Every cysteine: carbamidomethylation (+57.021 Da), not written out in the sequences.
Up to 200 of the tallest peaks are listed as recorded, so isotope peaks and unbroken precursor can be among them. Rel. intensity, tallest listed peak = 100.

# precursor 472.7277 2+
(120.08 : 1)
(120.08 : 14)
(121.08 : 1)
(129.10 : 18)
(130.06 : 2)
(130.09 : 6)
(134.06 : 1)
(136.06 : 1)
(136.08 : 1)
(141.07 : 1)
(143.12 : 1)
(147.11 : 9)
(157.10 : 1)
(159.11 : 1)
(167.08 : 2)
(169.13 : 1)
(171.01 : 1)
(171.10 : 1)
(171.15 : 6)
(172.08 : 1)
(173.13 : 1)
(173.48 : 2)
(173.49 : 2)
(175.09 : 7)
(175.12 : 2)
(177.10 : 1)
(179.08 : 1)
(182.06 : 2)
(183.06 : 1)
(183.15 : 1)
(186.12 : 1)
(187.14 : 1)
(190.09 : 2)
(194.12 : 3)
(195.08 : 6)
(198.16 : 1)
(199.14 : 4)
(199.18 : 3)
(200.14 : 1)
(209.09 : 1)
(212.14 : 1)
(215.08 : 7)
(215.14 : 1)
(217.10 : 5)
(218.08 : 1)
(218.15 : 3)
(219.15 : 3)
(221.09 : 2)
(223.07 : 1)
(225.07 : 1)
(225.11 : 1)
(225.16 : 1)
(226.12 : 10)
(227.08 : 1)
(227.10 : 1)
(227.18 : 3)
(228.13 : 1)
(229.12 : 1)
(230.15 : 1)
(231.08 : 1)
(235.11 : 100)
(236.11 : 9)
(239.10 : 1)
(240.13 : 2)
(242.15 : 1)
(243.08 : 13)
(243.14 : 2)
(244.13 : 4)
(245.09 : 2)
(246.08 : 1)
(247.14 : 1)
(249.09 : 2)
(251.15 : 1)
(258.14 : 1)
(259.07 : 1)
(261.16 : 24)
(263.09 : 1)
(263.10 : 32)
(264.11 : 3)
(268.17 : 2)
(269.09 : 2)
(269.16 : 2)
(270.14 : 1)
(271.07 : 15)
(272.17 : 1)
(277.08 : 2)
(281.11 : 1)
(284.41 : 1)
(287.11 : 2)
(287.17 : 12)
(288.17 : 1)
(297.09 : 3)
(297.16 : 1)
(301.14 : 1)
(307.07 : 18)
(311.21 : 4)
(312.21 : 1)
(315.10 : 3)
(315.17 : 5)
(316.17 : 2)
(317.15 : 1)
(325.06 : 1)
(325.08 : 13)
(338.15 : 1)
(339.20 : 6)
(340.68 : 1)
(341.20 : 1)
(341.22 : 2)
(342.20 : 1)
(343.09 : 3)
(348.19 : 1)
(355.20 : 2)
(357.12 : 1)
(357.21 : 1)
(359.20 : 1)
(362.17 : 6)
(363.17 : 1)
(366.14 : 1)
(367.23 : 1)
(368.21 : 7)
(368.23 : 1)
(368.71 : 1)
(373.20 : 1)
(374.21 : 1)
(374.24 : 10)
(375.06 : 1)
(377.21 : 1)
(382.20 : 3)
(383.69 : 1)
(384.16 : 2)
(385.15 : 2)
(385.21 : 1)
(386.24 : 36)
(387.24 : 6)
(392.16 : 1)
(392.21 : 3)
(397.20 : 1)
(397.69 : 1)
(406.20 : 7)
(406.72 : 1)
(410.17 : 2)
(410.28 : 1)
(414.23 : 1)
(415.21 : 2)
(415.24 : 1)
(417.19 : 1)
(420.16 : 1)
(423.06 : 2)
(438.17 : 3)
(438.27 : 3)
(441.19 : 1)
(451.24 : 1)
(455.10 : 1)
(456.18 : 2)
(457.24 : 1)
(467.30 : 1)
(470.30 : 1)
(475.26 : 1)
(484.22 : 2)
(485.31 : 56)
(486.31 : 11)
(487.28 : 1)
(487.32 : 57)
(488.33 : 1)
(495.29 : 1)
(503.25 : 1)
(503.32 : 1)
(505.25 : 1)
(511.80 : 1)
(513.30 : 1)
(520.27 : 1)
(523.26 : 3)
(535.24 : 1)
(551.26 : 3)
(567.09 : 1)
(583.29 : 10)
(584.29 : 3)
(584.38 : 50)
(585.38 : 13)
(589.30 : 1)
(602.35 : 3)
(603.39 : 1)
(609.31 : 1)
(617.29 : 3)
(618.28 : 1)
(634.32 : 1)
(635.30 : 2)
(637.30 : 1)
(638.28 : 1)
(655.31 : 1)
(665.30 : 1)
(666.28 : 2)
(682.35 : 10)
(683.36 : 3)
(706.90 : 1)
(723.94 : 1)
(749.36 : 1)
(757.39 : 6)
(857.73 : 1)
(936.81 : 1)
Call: DFVVVS[Phospho]AK [0.99]
Elemental formula: C40H66N9O15P; Monoisotopic mass: 943.4416 Da; Matched intensity: 51%; Bond coverage: 6 of 7; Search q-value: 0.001; Protein: ATP-dependent RNA helicase CshA (K1I37_06765, T0D134); Measured neutral mass: 943.441 Da
Peak annotations:
ion	m/z
a(2)	235.11
y(5)-H3PO4	485.31
y(6)-H3PO4	584.38
y(4)-H3PO4	386.24
b(2)	263.10
y(1)-H2O	129.10
imm F	120.08
y(6)-H3PO4 13C	585.38
y(3)-H3PO4	287.17
y(5)-H3PO4 13C	486.31
y(5)	583.29
y(6)	682.35
y(1)	147.11
a(2) 13C	236.11
b(3)	362.17
int. VV-CO	171.15
y(4)-H3PO4 13C	387.24
y(1)-NH3	130.09
int. VV	199.14
y(2)	218.15
b(2) 13C	264.11
y(6) 13C	683.36
int. FV-CO	219.15
y(5) 13C	584.29
y(3)	385.15
y(4)	484.22
b(2)-H2O	245.09
int. FV	247.14
y(3)-H3PO4 13C	288.17
b(3) 13C	363.17
int. VVS[Phospho]	366.14
y(2)-H2O	200.14
imm F 13C	121.08

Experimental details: In terms of species, the sample is from Alicyclobacillus acidoterrestris. The sample: material: cells; medium: AAM medium. Digested with trypsin. Measured on Q Exactive HF (HCD).